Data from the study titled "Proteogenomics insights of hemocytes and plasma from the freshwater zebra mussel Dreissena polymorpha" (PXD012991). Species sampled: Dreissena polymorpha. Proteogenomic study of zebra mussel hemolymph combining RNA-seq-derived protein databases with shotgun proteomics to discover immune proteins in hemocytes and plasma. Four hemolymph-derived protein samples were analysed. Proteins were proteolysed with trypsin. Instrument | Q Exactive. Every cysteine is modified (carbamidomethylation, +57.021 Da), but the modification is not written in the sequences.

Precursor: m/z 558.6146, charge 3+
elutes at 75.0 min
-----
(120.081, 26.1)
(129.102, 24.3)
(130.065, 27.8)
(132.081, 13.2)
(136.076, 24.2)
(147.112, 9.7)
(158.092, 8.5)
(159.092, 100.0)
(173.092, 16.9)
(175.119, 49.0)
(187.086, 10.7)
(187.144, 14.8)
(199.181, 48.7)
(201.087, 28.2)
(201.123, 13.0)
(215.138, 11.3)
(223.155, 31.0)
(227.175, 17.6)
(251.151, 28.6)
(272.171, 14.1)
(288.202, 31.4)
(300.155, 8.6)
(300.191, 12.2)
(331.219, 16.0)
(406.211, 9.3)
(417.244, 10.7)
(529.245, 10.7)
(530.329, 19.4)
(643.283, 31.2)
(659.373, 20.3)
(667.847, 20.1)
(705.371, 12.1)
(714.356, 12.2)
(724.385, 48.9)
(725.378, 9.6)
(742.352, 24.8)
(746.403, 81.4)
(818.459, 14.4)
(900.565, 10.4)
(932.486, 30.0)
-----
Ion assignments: 175.12 (y1 +R) | 288.20 (y2 +L) | 417.24 (y3 +E) | 530.33 (y4 +L) | 659.37 (y5 +E) | 746.40 (y6 +S) | 932.49 (y7 +W) | 251.15 (b2 +HI) | 529.25 (b4 +YD) | 643.28 (b5 +N) | 742.35 (b6 +V) | 158.09 (y1-NH3) | 223.16 (a2) | 714.36 (a6) | 136.08 (imm(Y)) | 159.09 (imm(W))
Best match: HIYDNVWSELELR
Chance of being right: 99%
Alternative assignments: none in contention
Calculated monoisotopic mass: 1672.8209 Da
Error: +0.6 ppm
Bond coverage: 10 of 12
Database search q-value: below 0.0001
Source protein: Cytochrome P450 20A1 (DPMN_065810, A0A9D3YXV1)
Protein's organism: Dreissena polymorpha